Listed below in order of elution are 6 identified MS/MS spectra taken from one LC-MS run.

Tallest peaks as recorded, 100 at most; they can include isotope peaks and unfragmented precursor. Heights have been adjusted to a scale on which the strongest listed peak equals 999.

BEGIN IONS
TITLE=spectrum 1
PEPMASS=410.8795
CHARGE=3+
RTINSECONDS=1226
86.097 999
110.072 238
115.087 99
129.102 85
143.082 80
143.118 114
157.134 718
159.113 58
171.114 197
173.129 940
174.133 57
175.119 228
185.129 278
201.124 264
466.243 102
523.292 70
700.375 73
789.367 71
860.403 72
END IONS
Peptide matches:
* SIVAAGEHYAGR - probable
Formula: C53H83N17O17
Explained intensity: 73%
Precursor neutral mass: 1229.617 Da
What each peak is: imm L/I 86.10 | imm H 110.07 | internal AA-CO 115.09 | internal AA 143.08 | internal VA-CO 143.12 | internal VA 171.11 | a(2) 173.13 | a(2) iso1 174.13 | y(1) 175.12 | b(2) 201.12 | y(4) 466.24 | y(7) 789.37 | y(8) 860.40

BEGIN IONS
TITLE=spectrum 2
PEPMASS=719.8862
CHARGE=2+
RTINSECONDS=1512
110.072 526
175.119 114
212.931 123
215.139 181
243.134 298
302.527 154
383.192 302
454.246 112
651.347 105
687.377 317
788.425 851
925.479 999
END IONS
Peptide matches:
* LEGTIHTAAEQIR - probable
Formula: C61H103N19O21
Explained intensity: 90%
Precursor neutral mass: 1437.758 Da
What each peak is: imm H 110.07 | y(1) 175.12 | a(2) 215.14 | b(2) 243.13 | b(4)-H2O 383.19 | b(6) 651.35 | y(6) 687.38 | y(7) 788.43 | y(8) 925.48

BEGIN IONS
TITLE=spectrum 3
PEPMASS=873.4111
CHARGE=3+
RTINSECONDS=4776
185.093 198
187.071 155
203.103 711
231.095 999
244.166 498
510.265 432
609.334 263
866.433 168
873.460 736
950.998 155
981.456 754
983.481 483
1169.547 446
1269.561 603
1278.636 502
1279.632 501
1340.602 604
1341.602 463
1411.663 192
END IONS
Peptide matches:
* TEFC(cam)FLDRAEAPSIDEQVTAYR - probable
Formula: C114H172N30O39S
Explained intensity: 70%
Precursor neutral mass: 2617.211 Da
What each peak is: internal PS 185.09 | a(2) 203.10 | b(2) 231.10 | y(4) 510.27 | y(5) 609.33 | y(7) 866.43 | y(8) 981.46 | b(10) 1269.56 | y(11) 1278.64 | y(11) iso1 1279.63 | b(11) 1340.60 | b(11) iso1 1341.60

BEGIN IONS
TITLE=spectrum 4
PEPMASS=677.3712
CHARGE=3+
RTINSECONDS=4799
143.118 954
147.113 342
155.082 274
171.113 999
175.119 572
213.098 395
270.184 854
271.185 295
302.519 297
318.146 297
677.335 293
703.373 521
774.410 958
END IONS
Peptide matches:
* AVVIAEAPGYVSVASEIQAR - probable
Formula: C90H148N24O29
Explained intensity: 81%
Precursor neutral mass: 2029.092 Da
What each peak is: a(2) 143.12 | internal PG 155.08 | b(2) 171.11 | y(1) 175.12 | b(3) 270.18 | b(3) iso1 271.19 | internal PGY 318.15 | y(6) 703.37 | y(7) 774.41

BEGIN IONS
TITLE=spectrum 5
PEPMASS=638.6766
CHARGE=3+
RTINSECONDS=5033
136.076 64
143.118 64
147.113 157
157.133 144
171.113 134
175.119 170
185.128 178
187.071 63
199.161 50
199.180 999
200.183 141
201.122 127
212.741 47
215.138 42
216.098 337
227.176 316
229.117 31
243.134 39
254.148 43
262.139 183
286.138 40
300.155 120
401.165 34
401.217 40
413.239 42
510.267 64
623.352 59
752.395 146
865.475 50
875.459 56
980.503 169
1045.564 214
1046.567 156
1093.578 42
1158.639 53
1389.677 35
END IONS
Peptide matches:
* LLEGLDDIGLTLRNEDK - probable
Formula: C82H140N22O30
Explained intensity: 65%
Precursor neutral mass: 1913.008 Da
What each peak is: internal GL-CO 143.12 | y(1) 147.11 | internal GL 171.11 | internal EG 187.07 | a(2) 199.18 | a(2) iso1 200.18 | internal LD-CO 201.12 | internal LT 215.14 | b(2) 227.18 | internal LD 229.12 | internal LE 243.13 | y(2) 262.14 | internal GLD 286.14 | internal LEG 300.16 | internal GLDD 401.17 | b(4) 413.24 | y(7) 875.46 | y(9) 1045.56 | y(9) iso1 1046.57 | y(10) 1158.64

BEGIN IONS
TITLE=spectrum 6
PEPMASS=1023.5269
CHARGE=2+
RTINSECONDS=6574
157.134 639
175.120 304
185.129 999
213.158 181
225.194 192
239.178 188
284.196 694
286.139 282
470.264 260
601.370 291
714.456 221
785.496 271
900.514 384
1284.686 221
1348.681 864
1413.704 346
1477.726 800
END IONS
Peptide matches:
* ALVADVESM(ox)DVDALAEIIR - secure
Formula: C87H148N22O32S
Explained intensity: 87%
Precursor neutral mass: 2045.039 Da
What each peak is: a(2) 157.13 | y(1) 175.12 | b(2) 185.13 | b(3) 284.20 | internal VAD 286.14 | b(5) 470.26 | y(5) 601.37 | y(6) 714.46 | y(7) 785.50 | y(8) 900.51 | y(12)-CH4SO 1284.69 | y(12) 1348.68 | y(13) 1477.73

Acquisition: The specimen is from Microbacterium sp. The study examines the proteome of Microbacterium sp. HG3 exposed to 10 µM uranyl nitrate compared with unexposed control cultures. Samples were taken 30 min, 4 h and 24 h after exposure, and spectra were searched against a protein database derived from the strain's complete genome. Sample details: strain: HG3. For digestion, trypsin was used. Instrument = Q Exactive HF.